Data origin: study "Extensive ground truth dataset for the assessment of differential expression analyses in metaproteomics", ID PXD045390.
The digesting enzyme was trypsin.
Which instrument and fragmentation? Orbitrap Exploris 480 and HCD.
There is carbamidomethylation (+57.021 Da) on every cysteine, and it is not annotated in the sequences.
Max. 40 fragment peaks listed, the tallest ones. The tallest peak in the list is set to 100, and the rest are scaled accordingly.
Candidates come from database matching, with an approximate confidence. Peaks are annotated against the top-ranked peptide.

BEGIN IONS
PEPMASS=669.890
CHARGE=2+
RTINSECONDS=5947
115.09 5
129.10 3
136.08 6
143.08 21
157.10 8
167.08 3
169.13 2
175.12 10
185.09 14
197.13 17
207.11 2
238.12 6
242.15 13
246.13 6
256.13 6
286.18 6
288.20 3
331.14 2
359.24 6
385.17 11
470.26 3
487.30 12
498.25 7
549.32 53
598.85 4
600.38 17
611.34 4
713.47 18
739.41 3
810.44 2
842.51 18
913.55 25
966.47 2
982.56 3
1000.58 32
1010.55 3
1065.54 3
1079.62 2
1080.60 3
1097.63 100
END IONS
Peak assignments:
175.12 y1
288.20 y2
359.24 y3
487.30 y4
600.38 y5
713.47 y6
842.51 y7
913.55 y8
1000.58 y9
1097.63 y10
549.32 y10++
598.85 y11++
143.08 b2
242.15 b3
982.56 y9-H2O
1079.62 y10-H2O
1080.60 y10-NH3
115.09 a2
157.10 int PS-CO
167.08 int PS-H2O
169.13 int VP-CO
185.09 int PS
197.13 int VP
238.12 int PSA-H2O
256.13 int PSA
385.17 int PSAE
498.25 int PSAEL
611.34 int PSAELL
Likeliest peptide: AAVPSAELLQAIR
How sure: confident
Elemental formula: C59H103N17O18
Bond coverage: 11 of 12
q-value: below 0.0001
Measured neutral mass: 1337.765 Da